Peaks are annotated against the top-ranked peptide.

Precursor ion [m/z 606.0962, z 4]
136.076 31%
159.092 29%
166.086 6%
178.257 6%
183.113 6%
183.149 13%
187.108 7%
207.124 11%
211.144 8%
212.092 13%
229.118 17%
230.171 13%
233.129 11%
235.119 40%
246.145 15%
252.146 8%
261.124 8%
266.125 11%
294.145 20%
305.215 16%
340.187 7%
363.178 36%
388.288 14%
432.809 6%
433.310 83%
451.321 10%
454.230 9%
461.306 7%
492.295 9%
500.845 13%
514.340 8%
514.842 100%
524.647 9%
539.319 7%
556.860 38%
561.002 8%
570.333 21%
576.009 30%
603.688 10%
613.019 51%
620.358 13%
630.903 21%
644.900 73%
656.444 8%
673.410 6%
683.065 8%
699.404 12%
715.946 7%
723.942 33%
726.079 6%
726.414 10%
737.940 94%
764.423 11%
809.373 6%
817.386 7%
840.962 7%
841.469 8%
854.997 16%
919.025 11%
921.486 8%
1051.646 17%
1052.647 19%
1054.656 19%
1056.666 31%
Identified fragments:
ion	m/z
y2 +NL	246.145
b1 +(+304.21)-K	433.310
b3++ +K(+304.21)Y	514.842
b5++ +PY	644.900
b6++ +W	737.940
b6+++	492.295
b7+++ +P	524.647
b8++ +H	854.997
b8+++	570.333
b9++ +Q	919.025
b9+++	613.019
b11+++ +PI	683.065
b12+++ +E	726.079
y2-NH3	229.118
int PI-CO	183.149
int PH-CO	207.124
int PI	211.144
int YP-CO	233.129
int PH	235.119
int YP	261.124
int HQ	266.125
int PIE	340.187
int PHQ	363.178
int PIEN	454.230
int PYWPHQ	809.373
imm. Y	136.076
imm. W	159.092
whole tag	305.215
b12+++ 13C	726.414
Sequence: (+304.21)-KK(+304.21)YPYWPHQPIENL (75%)
Neutral mass: 2420.356 Da

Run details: Sample source (organism): Mus musculus. The sample: material: heart. Enzyme: trypsin. Instrument and fragmentation method: Orbitrap Fusion Lumos, HCD.